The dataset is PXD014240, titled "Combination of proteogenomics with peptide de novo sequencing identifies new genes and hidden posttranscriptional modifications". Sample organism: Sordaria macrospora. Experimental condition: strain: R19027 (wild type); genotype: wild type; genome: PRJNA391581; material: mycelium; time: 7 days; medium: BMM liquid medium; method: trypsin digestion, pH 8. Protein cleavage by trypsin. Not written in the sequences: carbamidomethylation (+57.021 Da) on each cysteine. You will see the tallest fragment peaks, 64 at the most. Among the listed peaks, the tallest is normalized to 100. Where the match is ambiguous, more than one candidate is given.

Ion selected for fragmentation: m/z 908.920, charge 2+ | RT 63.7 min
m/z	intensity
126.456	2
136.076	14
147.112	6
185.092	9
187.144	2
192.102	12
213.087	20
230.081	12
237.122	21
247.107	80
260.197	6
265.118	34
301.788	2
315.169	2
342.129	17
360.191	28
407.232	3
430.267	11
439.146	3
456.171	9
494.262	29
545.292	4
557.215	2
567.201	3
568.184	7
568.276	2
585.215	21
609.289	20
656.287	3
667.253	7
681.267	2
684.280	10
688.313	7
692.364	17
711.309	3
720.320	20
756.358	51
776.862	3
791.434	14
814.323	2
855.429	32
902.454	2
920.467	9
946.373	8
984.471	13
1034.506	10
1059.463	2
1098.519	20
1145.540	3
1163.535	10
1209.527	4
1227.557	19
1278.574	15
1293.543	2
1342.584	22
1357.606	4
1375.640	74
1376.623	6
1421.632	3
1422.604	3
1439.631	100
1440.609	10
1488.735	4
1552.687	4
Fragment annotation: y1 +K 147.11, y2 +L 260.20, y3 +M[Oxidation] 407.23, y4 +S 494.26, y5 +D 609.29, y6 +F 756.36, y7 +V 855.43, y8 +E 984.47, y9 +N 1098.52, y10 +E 1227.56, y11 +D 1342.58, y12 +P 1439.63, y12^2+ 720.32, y13^2+ +L 776.86, b2 +YT 265.12, y4-64 430.27, y5-64 545.29, y6-64 692.36, y7-64 791.43, y8-64 920.47, y10-18 1209.53, y12-64 1375.64, y12-18 1421.63, y12-17 1422.60, y12-18^2+ 711.31, b2-18 247.11, b3-18 360.19, a2 237.12, internal PD-28 185.09, internal PD 213.09, internal PDE 342.13, internal PDEN 456.17, internal PDENE 585.22, internal PDENEV 684.28, Y immonium 136.08
Top candidate: YTLPDENEVFDSM[Oxidation]LK - 99%
PTMs: oxidation on M13
Molecular formula: C80H121N17O29S
Theoretical neutral mass: 1815.8237 Da
Explained intensity: 83%
Bonds covered: 13 of 14
Observed mass: 1815.825 Da